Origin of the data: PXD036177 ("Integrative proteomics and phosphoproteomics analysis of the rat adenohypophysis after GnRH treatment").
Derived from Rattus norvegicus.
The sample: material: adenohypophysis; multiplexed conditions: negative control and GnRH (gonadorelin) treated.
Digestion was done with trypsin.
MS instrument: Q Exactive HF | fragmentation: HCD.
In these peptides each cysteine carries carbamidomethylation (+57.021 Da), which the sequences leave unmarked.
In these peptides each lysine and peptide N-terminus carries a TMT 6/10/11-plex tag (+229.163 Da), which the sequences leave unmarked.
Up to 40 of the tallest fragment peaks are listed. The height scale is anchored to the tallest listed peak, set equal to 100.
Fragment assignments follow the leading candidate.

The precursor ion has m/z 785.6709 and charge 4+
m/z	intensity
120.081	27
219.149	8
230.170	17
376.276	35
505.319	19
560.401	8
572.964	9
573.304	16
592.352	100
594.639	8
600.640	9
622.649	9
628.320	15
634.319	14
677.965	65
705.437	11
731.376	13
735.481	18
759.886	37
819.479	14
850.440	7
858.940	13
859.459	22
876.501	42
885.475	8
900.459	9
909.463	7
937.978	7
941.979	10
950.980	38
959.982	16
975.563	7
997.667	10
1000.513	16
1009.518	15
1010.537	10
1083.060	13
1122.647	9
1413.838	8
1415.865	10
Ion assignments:
376.276 y1
505.319 y2
592.352 y3
705.437 y4
819.479 y5
876.501 y6
975.563 y7
1122.647 y8
731.376 b8 2+
759.886 b9 2+
858.940 b11 2+
909.463 b12 2+
959.982 b13 2+
1009.518 b14 2+
1083.060 b15 2+
900.459 b12-H2O 2+
950.980 b13-H2O 2+
1000.513 b14-H2O 2+
120.081 immonium F
230.170 whole tag
Peptide matches: {"LKENDENCGPTTTVFVGNISEK": "99%"}
Modifications: only the fixed ones
Molecular formula: C127[13C]12H226N31[15N]3O45S
Error: +2.2 ppm
Bonds covered: 13 of 21
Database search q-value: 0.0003
Stretches of unproven order: L1-C8, P10-T11